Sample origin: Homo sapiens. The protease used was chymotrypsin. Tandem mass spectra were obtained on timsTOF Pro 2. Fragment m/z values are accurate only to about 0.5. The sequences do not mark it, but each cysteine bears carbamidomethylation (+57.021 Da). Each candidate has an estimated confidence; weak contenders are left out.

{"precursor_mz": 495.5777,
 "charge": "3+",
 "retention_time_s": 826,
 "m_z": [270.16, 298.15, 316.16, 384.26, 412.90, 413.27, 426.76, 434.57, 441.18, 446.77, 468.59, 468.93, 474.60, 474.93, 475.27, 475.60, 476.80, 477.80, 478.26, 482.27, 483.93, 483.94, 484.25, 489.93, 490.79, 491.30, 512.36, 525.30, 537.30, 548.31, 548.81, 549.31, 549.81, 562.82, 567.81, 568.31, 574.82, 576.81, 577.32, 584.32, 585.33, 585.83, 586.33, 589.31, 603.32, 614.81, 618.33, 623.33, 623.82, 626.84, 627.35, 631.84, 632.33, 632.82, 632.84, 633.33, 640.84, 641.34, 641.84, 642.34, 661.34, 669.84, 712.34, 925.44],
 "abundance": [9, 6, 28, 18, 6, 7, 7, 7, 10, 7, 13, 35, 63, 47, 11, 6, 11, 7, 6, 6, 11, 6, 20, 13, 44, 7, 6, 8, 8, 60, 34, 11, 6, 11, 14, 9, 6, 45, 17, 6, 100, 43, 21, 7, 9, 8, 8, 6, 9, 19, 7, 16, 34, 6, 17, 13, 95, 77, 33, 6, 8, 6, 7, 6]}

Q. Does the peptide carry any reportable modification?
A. No, nothing to report.

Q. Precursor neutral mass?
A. Multiplying (m/z − 1.00728) by 3 gives a neutral mass of 1483.711 Da.

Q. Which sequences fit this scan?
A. NIRKPNEGADGQW (99%)

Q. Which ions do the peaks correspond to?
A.
  384.26 b3
  512.36 b4
  426.76 b7++
  490.79 b9++
  548.31 b10++
  576.81 b11++
  640.84 b12++
  316.16 y2-NH3
  567.81 b11-H2O++
  631.84 b12-H2O++
  489.93 precursor-H2O+++

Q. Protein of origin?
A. SERPINE1 mRNA-binding protein 1 (SERBP1, Q8NC51), residues 307 to 319.

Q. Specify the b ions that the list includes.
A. b3, b4, b7, b9, b10, b11 and b12.

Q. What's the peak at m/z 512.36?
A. m/z: 512.36 | Ion: b4 | Description: the first 4 residues (NIRK), charge 1+